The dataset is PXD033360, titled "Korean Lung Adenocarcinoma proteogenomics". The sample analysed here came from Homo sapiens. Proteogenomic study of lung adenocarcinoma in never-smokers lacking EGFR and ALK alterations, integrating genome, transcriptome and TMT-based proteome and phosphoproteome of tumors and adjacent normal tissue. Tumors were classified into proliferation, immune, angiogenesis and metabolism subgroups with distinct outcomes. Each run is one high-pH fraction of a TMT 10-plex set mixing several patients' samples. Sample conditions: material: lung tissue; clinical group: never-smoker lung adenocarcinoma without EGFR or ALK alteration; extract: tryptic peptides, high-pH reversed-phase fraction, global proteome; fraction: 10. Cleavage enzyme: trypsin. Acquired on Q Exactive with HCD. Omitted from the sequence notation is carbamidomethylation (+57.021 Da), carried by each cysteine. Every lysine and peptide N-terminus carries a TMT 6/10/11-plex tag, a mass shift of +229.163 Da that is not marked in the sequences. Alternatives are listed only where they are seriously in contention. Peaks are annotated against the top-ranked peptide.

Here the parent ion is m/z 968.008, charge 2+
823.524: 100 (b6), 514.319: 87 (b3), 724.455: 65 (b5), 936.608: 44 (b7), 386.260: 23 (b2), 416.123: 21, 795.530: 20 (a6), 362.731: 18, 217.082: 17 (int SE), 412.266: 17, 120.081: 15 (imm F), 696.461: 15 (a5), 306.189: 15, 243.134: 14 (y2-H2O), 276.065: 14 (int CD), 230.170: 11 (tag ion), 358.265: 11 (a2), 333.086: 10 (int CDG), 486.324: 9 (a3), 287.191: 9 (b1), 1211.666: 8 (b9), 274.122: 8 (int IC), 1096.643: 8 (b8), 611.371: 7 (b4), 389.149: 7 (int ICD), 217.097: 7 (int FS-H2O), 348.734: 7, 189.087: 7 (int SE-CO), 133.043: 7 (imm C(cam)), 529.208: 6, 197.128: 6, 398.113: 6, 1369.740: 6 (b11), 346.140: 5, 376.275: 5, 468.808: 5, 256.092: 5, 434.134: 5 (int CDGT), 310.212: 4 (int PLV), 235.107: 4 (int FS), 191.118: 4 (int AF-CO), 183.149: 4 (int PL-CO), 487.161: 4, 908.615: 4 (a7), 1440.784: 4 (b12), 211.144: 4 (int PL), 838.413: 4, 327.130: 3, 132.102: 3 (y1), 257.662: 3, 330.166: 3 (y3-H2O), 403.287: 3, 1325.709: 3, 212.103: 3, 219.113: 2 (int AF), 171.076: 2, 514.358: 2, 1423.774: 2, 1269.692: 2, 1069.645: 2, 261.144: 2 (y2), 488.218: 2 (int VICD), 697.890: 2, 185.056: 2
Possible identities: {"GVQPLVICDGTAFSEL": "99%"}
Mods: only the fixed ones | Chemical formula: C83[13C]4H140N19[15N]O27S | Monoisotopic mass: 1934.0022 Da | Matched intensity: 79% | Bond coverage: 13 of 15 | Protein: Bombesin receptor-activated protein C6orf89 (C6orf89, Q6UWU4) | Location: 332-347 | Precursor neutral mass: 1934.001 Da